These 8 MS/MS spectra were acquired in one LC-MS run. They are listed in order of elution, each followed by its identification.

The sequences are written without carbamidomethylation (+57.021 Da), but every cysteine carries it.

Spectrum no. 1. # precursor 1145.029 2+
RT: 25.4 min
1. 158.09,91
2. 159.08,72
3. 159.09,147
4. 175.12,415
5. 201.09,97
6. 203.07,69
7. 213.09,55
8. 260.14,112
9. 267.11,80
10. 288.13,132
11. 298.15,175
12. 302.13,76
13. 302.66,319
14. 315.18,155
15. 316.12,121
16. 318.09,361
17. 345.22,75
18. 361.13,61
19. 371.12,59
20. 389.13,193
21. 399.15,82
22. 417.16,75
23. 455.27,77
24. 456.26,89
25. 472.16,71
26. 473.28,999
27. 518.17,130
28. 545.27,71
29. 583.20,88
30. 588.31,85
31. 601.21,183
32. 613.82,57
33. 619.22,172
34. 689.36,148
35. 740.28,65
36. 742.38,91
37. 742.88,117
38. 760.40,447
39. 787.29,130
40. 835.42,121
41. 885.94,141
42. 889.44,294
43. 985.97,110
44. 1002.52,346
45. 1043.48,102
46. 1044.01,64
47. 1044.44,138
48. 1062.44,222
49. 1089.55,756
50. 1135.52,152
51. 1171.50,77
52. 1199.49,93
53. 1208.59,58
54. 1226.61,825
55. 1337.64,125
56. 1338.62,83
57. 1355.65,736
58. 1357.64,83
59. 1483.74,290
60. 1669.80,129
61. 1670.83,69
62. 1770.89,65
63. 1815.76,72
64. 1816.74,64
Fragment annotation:
175.12: y1
345.22: y3
473.28: y4
588.31: y5
689.36: y6
760.40: y7
889.44: y8
1002.52: y9
1089.55: y10
545.27: y10++
1226.61: y11
613.82: y11++
1355.65: y12
1483.74: y13
742.38: y13++
1669.80: y14
835.42: y14++
1770.89: y15
885.94: y15++
985.97: y17++
1043.48: y18++
203.07: b2
318.09: b3
389.13: b4
518.17: b5
619.22: b6
1062.44: b9
1199.49: b10
1815.76: b16
158.09: y1-NH3
455.27: y4-H2O
456.26: y4-NH3
1208.59: y11-H2O
1337.64: y12-H2O
1338.62: y12-NH3
371.12: b4-H2O
601.21: b6-H2O
787.29: b7-H2O
1044.44: b9-H2O
361.13: a4
1171.50: a10
1135.52: p-H2O++
201.09: internal AE
260.14: internal TW-CO
267.11: internal EH
288.13: internal TW
302.13: internal AET
315.18: internal WK
316.12: internal DAE
417.16: internal DAET
159.09: Imm-W
742.88: y13++ iso1
Candidate sequences: {"SDDAETWKEHSLEATDQAVR selected as M+1": "very high"}

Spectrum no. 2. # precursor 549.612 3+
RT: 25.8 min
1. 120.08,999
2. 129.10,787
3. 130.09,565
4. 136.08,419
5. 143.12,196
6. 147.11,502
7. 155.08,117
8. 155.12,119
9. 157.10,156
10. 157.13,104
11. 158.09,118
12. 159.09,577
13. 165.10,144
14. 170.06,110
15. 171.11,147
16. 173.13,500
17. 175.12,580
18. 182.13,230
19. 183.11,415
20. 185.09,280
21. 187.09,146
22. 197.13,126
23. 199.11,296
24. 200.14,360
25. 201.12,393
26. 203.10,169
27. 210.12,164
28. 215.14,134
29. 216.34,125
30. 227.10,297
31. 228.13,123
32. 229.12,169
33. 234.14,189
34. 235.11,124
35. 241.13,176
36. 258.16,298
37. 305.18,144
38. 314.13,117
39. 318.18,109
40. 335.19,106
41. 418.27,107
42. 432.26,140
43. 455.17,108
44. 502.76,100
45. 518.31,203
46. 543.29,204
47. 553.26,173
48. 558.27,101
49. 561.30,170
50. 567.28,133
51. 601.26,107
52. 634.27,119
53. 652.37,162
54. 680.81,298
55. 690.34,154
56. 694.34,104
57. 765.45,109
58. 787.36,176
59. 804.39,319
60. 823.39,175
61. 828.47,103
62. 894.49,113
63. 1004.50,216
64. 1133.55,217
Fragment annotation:
175.12: y1
432.26: y3
561.30: y4
690.34: y5
804.39: y6
1004.50: y8
502.76: y8++
1133.55: y9
567.28: y9++
228.13: b2
158.09: y1-NH3
543.29: y4-H2O
787.36: y6-NH3
558.27: y9-H2O++
210.12: b2-H2O
200.14: a2
159.09: Imm-W
Candidate sequences: {"QVWVESLNEEKER selected as M+1": "very high"}

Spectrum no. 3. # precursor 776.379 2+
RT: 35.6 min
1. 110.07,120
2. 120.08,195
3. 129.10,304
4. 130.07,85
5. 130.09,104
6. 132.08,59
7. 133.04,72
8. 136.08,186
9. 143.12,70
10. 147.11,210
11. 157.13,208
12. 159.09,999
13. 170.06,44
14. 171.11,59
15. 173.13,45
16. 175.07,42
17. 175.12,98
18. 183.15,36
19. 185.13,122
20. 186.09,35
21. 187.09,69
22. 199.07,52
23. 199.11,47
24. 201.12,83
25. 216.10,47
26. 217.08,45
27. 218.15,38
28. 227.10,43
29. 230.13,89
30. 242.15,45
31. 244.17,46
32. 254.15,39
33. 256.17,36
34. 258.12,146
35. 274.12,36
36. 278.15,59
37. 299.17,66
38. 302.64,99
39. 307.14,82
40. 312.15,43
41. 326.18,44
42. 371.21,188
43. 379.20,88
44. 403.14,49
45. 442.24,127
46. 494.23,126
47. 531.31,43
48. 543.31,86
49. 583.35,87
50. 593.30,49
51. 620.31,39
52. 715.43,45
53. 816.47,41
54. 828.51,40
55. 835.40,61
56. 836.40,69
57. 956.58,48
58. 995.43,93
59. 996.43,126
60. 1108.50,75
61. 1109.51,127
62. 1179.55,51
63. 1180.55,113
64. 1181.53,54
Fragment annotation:
147.11: y1
278.15: y2
379.20: y3
494.23: y4
593.30: y5
835.40: y7
995.43: y8
1108.50: y9
1179.55: y10
185.13: b2
371.21: b3
442.24: b4
129.10: y1-H2O
130.09: y1-NH3
157.13: a2
199.07: internal DT-H2O
217.08: internal DT
230.13: internal WA-CO
258.12: internal WA
274.12: internal LC
403.14: internal CNQ
133.04: Imm-C(cam)
159.09: Imm-W
836.40: y7 iso1
996.43: y8 iso1
1109.51: y9 iso1
1180.55: y10 iso1
Candidate sequences: {"ALWALCNQVDTMK selected as M+2": "very high"}

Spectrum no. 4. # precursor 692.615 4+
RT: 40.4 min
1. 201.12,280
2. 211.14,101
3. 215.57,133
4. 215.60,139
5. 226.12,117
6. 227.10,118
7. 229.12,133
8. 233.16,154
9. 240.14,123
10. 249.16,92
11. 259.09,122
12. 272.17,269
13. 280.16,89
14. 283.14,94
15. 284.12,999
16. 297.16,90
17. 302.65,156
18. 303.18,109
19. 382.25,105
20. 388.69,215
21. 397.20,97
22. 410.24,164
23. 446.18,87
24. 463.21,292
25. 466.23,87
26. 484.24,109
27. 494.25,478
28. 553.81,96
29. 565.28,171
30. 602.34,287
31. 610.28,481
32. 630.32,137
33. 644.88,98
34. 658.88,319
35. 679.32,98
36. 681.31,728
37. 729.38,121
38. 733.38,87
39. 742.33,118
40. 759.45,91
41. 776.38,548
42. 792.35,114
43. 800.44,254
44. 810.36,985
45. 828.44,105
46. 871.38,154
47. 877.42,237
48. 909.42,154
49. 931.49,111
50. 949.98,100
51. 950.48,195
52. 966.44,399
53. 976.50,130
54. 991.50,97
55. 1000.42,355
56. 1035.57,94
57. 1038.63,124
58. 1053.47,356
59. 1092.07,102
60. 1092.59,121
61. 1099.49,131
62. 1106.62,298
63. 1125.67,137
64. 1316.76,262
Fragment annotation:
303.18: y2
463.21: y3
610.28: y4
681.31: y5
810.36: y6
909.42: y7
966.44: y8
1053.47: y9
733.38: y20+++
240.14: b3
297.16: b4
410.24: b5
1106.62: b12
553.81: b12++
602.34: b13++
1316.76: b14
658.88: b14++
800.44: b17++
446.18: y3-NH3
792.35: y6-H2O
382.25: a5
201.12: internal IS
211.14: internal PL
226.12: internal PAG
227.10: internal PE
229.12: internal DL
284.12: internal PAD
Candidate sequences: {"APAGISAKPELAPLPADLSGVEAFCQR selected as M+2": "very high"}

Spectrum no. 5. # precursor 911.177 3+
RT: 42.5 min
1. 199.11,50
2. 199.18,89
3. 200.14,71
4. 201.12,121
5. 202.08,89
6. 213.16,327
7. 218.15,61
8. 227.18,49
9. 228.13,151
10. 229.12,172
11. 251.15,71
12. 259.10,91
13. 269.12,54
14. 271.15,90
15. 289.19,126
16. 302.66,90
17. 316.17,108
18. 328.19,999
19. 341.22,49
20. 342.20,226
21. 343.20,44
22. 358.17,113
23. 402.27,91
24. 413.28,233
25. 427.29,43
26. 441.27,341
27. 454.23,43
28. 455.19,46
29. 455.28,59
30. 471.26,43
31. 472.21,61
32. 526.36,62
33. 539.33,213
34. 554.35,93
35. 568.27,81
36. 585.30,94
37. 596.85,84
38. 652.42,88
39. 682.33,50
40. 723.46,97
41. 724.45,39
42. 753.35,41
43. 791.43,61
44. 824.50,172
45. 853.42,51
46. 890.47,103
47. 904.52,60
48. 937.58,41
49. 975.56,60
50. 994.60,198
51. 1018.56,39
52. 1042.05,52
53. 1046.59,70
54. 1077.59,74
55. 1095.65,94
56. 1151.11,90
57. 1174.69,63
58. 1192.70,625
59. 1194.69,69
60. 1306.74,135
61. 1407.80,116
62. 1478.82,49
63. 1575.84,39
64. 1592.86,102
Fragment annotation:
218.15: y2
289.19: y3
402.27: y4
539.33: y5
652.42: y6
723.46: y7
824.50: y8
937.58: y9
994.60: y10
1095.65: y11
1192.70: y12
596.85: y12++
1306.74: y13
1407.80: y14
1478.82: y15
1592.86: y16
213.16: b2
328.19: b3
441.27: b4
554.35: b5
200.14: y2-H2O
201.12: y2-NH3
1174.69: y12-H2O
1575.84: y16-NH3
413.28: a4
526.36: a5
199.11: internal PT
199.18: internal LI-CO
202.08: internal NS
227.18: internal LI
228.13: internal IN
229.12: internal LD
251.15: internal LH
259.10: internal NSG
341.22: internal LIN
342.20: internal LDL
358.17: internal NSGV
455.28: internal LDLI
Candidate sequences: {"VLDLINSGVNINATNPTGLTALHLAAK selected as M+1": "very high"}

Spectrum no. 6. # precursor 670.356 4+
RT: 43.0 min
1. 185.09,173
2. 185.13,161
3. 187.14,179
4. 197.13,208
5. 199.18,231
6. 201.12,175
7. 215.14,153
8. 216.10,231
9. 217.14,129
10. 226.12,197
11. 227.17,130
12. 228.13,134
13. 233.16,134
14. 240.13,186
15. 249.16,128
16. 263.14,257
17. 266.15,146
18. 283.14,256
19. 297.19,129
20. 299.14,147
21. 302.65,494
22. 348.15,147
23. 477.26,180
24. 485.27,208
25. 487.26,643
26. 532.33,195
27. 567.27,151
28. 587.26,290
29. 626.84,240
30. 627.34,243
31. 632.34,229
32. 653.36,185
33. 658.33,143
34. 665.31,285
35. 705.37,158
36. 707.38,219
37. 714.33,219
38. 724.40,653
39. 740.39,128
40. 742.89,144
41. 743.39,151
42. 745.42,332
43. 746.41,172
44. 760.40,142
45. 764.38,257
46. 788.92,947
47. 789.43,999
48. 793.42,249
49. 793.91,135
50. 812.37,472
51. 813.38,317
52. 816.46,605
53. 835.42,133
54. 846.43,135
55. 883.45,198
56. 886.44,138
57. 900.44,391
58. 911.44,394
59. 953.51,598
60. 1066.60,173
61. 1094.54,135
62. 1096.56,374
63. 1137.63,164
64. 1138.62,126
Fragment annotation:
632.34: y6
745.42: y7
816.46: y8
953.51: y9
477.26: y9++
1066.60: y10
1137.63: y11
707.38: y13++
742.89: y14++
793.42: y15++
485.27: b5
653.36: b7
724.40: b8
835.42: b26+++
216.10: a3
240.13: internal PAA
299.14: internal PSN
348.15: internal AFE
743.39: y14++ iso1
Candidate sequences: {"AN[Deamidated]GKLPAAPSNATAFEALHALSGELAR": "high"}

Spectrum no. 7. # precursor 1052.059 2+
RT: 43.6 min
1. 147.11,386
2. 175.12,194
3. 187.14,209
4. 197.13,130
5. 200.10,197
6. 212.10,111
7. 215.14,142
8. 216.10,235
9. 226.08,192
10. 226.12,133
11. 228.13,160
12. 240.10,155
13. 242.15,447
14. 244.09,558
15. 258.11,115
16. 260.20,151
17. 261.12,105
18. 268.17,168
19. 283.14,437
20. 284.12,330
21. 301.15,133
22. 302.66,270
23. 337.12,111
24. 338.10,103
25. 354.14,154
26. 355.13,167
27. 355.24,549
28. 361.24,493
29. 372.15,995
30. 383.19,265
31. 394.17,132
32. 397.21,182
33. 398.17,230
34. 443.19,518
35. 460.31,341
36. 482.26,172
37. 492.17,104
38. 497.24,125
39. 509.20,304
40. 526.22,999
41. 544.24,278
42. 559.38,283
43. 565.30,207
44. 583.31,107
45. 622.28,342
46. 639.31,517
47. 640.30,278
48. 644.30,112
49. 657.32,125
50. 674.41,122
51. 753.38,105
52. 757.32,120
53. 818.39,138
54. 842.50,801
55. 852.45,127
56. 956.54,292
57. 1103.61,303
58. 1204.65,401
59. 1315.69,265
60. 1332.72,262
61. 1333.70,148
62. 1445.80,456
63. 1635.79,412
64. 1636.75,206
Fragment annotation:
147.11: y1
260.20: y2
361.24: y3
460.31: y4
559.38: y5
674.41: y6
842.50: y8
956.54: y9
1103.61: y10
1204.65: y11
1332.72: y12
1445.80: y13
244.09: b2
372.15: b3
443.19: b4
544.24: b5
657.32: b6
1315.69: y12-NH3
226.08: b2-H2O
354.14: b3-H2O
355.13: b3-NH3
526.22: b5-H2O
639.31: b6-H2O
753.38: b7-NH3
216.10: a2
187.14: internal TI-CO
197.13: internal TI-H2O
200.10: internal QA
212.10: internal NP
215.14: internal TI
240.10: internal EQ-H2O
242.15: internal LQ
258.11: internal EQ
283.14: internal NPA
284.12: internal PAD
301.15: internal QAT
355.24: internal ILQ
383.19: internal PADV
398.17: internal NPAD
482.26: internal PADVV
583.31: internal PADVVT
Candidate sequences: {"NEQATILQTFNPADVVTIK selected as M+1": "very high"}

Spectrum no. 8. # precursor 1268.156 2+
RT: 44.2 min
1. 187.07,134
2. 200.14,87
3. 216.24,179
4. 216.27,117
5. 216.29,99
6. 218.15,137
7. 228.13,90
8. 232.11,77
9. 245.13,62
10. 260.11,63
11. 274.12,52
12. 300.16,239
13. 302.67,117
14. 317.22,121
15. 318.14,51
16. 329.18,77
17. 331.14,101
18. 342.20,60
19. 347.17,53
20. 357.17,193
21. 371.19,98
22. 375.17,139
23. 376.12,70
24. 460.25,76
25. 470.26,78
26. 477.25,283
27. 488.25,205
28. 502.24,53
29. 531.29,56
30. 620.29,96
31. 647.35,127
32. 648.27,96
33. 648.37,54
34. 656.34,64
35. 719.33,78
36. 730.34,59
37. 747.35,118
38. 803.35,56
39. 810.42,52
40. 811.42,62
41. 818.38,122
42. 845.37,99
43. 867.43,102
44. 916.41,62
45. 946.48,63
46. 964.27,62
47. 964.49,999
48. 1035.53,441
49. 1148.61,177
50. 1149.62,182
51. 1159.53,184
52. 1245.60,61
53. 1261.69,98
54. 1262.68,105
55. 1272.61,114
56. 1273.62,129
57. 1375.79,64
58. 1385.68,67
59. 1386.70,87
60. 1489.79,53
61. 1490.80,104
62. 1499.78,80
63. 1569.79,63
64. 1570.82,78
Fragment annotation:
218.15: y2
317.22: y3
477.25: y4
647.35: y6
810.42: y7
867.43: y8
964.49: y9
1035.53: y10
1148.61: y11
1261.69: y12
1489.79: y14
228.13: b3
357.17: b4
470.26: b5
730.34: b7
845.37: b8
916.41: b9
1159.53: b11
1272.61: b12
1385.68: b13
200.14: a3
329.18: a4
187.07: internal GE
232.11: internal CV-CO
245.13: internal LM
260.11: internal CV
274.12: internal LC
300.16: internal GEL
318.14: internal PGY
331.14: internal GLC
342.20: internal DII
375.17: internal PGYG
376.12: internal MED
488.25: internal PGYGL
1149.62: y11 iso1
1262.68: y12 iso1
1273.62: b12 iso1
1386.70: b13 iso1
1490.80: y14 iso1
Candidate sequences: {"AVGELMEDAKDIIIAPGYGLCVAK selected as M+2": "very high"}

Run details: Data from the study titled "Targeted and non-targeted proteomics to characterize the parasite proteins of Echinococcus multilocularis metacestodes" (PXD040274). Sample from Echinococcus multilocularis. The study characterises the proteome of in vitro grown Echinococcus multilocularis metacestodes, comparing vesicle tissue, vesicle fluid and conditioned culture medium, plus vesicle fluid from infected mice, and uses targeted proteomics to follow uptake of HA-tagged antigen B subunits. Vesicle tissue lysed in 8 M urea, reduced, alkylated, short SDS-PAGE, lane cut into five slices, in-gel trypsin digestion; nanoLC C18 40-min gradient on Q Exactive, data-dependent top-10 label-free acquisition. Conditions of this sample: material: metacestode vesicle tissue; method: nanoLC C18, Q Exactive, data-dependent label-free. Cleaved with trypsin. MS/MS fragmentation: HCD.